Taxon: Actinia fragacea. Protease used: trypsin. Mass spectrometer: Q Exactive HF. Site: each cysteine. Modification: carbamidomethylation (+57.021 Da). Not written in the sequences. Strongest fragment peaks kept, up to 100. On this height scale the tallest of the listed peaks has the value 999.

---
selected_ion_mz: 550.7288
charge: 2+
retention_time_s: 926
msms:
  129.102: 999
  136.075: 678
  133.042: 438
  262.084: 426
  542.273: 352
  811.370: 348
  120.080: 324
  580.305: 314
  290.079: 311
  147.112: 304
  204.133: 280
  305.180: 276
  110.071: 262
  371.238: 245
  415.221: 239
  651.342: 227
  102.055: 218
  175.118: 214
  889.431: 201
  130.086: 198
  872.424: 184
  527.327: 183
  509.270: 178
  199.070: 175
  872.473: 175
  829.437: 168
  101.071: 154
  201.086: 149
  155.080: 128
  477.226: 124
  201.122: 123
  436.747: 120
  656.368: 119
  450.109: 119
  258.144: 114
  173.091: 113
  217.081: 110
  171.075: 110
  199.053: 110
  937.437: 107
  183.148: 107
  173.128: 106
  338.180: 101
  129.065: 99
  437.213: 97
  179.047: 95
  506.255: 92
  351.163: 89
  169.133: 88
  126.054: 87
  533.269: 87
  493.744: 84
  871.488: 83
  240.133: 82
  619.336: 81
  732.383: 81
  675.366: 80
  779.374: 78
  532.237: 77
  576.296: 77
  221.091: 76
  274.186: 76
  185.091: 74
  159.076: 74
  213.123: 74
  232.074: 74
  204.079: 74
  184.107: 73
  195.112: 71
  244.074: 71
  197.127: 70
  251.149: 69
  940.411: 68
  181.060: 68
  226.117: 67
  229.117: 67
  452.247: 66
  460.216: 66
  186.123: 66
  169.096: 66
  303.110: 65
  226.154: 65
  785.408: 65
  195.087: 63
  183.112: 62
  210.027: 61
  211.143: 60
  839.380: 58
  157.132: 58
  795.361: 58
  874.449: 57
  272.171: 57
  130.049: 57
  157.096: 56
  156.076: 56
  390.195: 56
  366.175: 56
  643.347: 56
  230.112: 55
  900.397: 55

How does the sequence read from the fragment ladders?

Precursor neutral mass is 1099.443 Da (m/z 550.7288, charge state 2+).

The y ions, taken from the C-terminus, build up from water plus a proton (19.018):
y1 147.112: +128.094 = K
y2 204.133: +57.021 = G
y3 305.180: +101.047 = T
y4 452.247: +147.067 = F
y5 509.270: +57.023 = G
y6 580.305: +71.035 = A
y7 651.342: +71.037 = A
y8 811.370: +160.028 = C(+57.02)
y9 940.411: +129.041 = E
The whole peptide (MH+) lies 160.04 above the last y ion, matching C(+57.02)

Series: b; read from: N-terminus; start: a proton (1.007):
b2 290.079: +289.072 = a gap that could be C(+57.02) + E
b3 450.109: +160.030 = C(+57.02)

For the matched peptide, CECAAGFTGK, the calculated mass is 1099.443 Da.

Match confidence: 0.99
Fragment ions: 102.055 -> imm. E, 120.080 -> imm. F, 129.102 -> y1-18, 130.086 -> y1-17, 133.042 -> a1, 147.112 -> y1, 186.123 -> y2-18, 204.133 -> y2, 262.084 -> a2, 290.079 -> b2, 303.110 -> int CAA, 305.180 -> y3, 450.109 -> b3, 452.247 -> y4, 509.270 -> y5, 580.305 -> y6, 651.342 -> y7, 811.370 -> y8, 940.411 -> y9